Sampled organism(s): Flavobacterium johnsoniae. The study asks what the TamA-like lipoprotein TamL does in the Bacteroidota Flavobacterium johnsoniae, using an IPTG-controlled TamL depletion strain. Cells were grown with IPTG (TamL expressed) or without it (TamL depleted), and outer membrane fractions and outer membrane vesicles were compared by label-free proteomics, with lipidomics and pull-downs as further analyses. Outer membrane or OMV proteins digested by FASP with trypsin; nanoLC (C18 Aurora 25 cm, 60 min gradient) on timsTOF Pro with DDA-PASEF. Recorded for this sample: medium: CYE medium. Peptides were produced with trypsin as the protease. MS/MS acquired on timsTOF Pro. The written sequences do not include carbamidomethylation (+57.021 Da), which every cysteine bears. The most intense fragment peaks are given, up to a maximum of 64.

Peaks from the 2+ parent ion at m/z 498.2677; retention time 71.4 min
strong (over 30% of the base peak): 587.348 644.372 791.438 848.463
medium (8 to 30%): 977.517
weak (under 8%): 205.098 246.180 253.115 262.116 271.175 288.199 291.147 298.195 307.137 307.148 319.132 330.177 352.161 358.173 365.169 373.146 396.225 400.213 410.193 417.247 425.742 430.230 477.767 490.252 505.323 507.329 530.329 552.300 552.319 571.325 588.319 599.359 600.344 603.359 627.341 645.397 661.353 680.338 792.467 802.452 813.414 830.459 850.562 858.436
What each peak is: 288.199 (y2 +LR) | 417.247 (y3 +E) | 530.329 (y4 +I) | 587.348 (y5 +G) | 644.372 (y6 +G) | 791.438 (y7 +F) | 396.225 (y7++) | 848.463 (y8 +G) | 205.098 (b2 +FG) | 352.161 (b3 +F) | 271.175 (y2-NH3) | 400.213 (y3-NH3) | 627.341 (y6-NH3) | 830.459 (y8-H2O) | 262.116 (int GFG)
Best match: FGFGGIELR
Estimated probability: 99%
Modified residues: none | Theoretical neutral mass: 994.5236 Da | Matched intensity: 82% | Backbone bonds with an ion: 7 of 8 | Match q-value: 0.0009 | Neutral mass: 994.521 Da | Specificity: one end was not made by the enzyme | Residues the ladder does not order: L8-R9